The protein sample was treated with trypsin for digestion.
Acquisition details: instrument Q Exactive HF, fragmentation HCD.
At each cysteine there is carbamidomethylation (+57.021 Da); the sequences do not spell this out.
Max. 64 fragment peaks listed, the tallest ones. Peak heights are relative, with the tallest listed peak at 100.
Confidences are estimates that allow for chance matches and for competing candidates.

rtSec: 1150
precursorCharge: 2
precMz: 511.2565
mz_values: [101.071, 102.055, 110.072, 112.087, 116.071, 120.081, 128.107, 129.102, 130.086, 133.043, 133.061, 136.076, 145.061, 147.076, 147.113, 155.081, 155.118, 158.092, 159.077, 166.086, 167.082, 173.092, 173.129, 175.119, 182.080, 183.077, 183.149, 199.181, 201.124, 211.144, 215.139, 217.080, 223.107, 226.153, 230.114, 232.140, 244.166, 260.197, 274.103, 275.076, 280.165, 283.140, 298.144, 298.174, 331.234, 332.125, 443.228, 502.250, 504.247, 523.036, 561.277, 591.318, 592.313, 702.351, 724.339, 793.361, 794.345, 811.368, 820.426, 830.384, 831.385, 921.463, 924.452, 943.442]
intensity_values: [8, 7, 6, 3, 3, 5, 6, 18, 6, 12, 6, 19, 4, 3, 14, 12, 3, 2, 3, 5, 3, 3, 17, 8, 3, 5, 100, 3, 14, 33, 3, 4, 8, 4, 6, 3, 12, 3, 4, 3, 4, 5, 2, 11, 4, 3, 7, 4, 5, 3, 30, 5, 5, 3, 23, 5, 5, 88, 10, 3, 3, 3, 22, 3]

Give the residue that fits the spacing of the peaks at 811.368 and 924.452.
Subtraction gives 113.084, which matches the residue mass of leucine or isoleucine (L/I) (113.084).

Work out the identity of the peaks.
| m/z | ion |
|---|---|
| 175.119 | y1 +R |
| 232.140 | y2 +G |
| 504.247 | y5 +GSQ |
| 561.277 | y6 +G |
| 724.339 | y7 +Y |
| 811.368 | y8 +S |
| 924.452 | y9 +L |
| 211.144 | b2 +PL |
| 298.174 | b3 +S |
| 158.092 | y1-NH3 |
| 793.361 | y8-H2O |
| 794.345 | y8-NH3 |
| 280.165 | b3-H2O |
| 443.228 | b4-H2O |
| 183.149 | a2 |
| 502.250 | parent-H2O++ |
| 145.061 | int GS |
| 173.129 | int LS-CO |
| 201.124 | int LS |
| 101.071 | imm(Q) |
| 112.087 | imm(R-NH3) |
| 136.076 | imm(Y) |

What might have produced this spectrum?
* PLSYGGSQGR (firm)

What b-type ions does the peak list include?
b2 and b3.

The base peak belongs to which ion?
For m/z 183.149, the assignment is a2: the first 2 residues (PL), charge 1+, minus CO.

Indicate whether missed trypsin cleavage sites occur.
Missed sites: 0.

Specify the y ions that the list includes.
y1, y2, y5, y6, y7, y8 and y9.